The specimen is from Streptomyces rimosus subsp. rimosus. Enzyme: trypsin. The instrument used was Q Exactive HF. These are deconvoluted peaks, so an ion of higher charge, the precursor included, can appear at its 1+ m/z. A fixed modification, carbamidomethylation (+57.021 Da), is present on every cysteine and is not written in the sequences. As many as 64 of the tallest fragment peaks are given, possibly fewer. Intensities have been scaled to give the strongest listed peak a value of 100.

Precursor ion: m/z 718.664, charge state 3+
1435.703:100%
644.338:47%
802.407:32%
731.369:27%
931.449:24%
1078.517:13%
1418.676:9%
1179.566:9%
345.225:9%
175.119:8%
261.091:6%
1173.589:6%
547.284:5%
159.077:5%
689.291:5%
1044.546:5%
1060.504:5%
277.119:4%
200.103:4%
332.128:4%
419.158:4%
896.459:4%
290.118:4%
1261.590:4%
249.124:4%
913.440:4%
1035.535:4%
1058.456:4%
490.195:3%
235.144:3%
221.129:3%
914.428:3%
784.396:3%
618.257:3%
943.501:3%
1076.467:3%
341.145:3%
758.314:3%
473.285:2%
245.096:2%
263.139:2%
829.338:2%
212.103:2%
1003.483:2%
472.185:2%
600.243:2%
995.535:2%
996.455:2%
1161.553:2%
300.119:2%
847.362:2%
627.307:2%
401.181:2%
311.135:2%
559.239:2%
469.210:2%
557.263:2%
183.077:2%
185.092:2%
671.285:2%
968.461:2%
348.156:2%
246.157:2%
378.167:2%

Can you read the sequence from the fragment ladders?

Precursor record: m/z 718.664 | charge 3+ | neutral mass 2152.970 Da.

Reading from the C-terminal end, the y series starts at water plus a proton (19.018):
y1 175.119: +156.101 = R
y2 246.157: +71.038 = A
y3 345.225: +99.068 = V
y5 547.284: +202.059 = possibly A + M, or D + S
y6 644.338: +97.054 = P
y7 731.369: +87.031 = S
y8 802.407: +71.038 = A
y9 931.449: +129.042 = E
y10 1078.517: +147.068 = F
y11 1179.566: +101.049 = T
Gap between the last y ion and the whole peptide (MH+): 974.41 = a gap (residues unknown)

b-ion ladder, read starting at the N-terminus, from a single proton (1.007):
b2 159.077: +158.070 = possibly A + S, or G + T
b3 290.118: +131.041 = M
b4 419.158: +129.040 = E
b5 490.195: +71.037 = A
b6 618.257: +128.062 = Q
b7 689.291: +71.034 = A
b9 847.362: +158.071 = possibly A + S, or G + T
b11 1076.467: +229.105 = possibly Q + T

Joining the ladders at b 847.362 and y 1179.566: 128.06 = Q

These singly charged ions give only part of the sequence: {158.070}MEAQA{158.071}QTFEASP{202.059}VAR.

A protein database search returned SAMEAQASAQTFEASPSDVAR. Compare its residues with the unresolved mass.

Gap 158.070 -> SA (158.069)
Gap 158.071 -> SA (158.069)
Gap 202.059 -> SD (202.059)
Its calculated mass is 2152.970 Da, and the precursor gives 2152.970.

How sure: 0.99
Ions assigned: 175.119 = y1 | 246.157 = y2 | 345.225 = y3 | 547.284 = y5 | 644.338 = y6 | 731.369 = y7 | 802.407 = y8 | 931.449 = y9 | 1078.517 = y10 | 1179.566 = y11 | 159.077 = b2 | 290.118 = b3 | 419.158 = b4 | 490.195 = b5 | 618.257 = b6 | 689.291 = b7 | 847.362 = b9 | 1076.467 = b11 | 627.307 = y6-NH3 | 784.396 = y8-H2O | 913.440 = y9-H2O | 914.428 = y9-NH3 | 1060.504 = y10-H2O | 1161.553 = y11-H2O | 472.185 = b5-H2O | 600.243 = b6-H2O | 671.285 = b7-H2O | 758.314 = b8-H2O | 1058.456 = b11-H2O | 185.092 = SP internal | 200.103 = AQ internal | 221.129 = TF-CO internal | 249.124 = TF internal | 261.091 = ME internal | 277.119 = FE internal | 300.119 = PSD internal | 332.128 = AME internal | 348.156 = FEA internal | 378.167 = TFE internal